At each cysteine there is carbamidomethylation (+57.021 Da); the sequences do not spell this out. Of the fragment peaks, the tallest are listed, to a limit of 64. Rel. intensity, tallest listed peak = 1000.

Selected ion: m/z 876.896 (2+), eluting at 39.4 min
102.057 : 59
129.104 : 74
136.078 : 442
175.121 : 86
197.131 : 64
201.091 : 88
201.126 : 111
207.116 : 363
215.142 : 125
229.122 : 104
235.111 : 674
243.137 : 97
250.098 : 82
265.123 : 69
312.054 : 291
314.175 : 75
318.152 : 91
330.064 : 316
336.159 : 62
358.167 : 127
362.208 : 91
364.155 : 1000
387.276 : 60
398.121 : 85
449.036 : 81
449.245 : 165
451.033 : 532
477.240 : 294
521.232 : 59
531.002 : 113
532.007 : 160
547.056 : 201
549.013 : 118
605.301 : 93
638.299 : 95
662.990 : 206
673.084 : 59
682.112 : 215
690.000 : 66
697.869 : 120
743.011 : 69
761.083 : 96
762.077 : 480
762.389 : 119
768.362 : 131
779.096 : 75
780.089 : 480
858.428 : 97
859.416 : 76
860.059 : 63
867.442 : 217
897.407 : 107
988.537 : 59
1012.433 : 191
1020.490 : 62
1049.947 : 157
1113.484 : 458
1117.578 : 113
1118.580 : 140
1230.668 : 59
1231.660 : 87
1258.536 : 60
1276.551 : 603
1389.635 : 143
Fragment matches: 102.057 immonium E, 129.104 y1-H2O, 136.078 immonium Y, 201.091 internal AE, 207.116 a2, 215.142 internal EI-CO, 235.111 b2, 243.137 internal EI, 265.123 internal YT, 314.175 internal AEI, 336.159 a3, 362.208 y3, 364.155 b3, 449.245 a4, 477.240 b4, 605.301 y5, 768.362 y6, 897.407 y7, 1012.433 y8, 1113.484 y9, 1258.536 b10-H2O, 1276.551 b10, 1389.635 y11
Peptide call: YAEIYTDEYQDTNK
Assignment confidence: 0.99
Other contenders: -
Share of listed intensity explained: 48%
Precursor neutral mass: 1751.777 Da
Order taken from the database: Y1-A2, T12-K14

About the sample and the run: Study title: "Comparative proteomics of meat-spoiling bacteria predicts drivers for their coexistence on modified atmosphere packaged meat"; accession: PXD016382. For digestion, trypsin was used. Spectra were acquired by HCD fragmentation; the instrument was Q Exactive HF-X.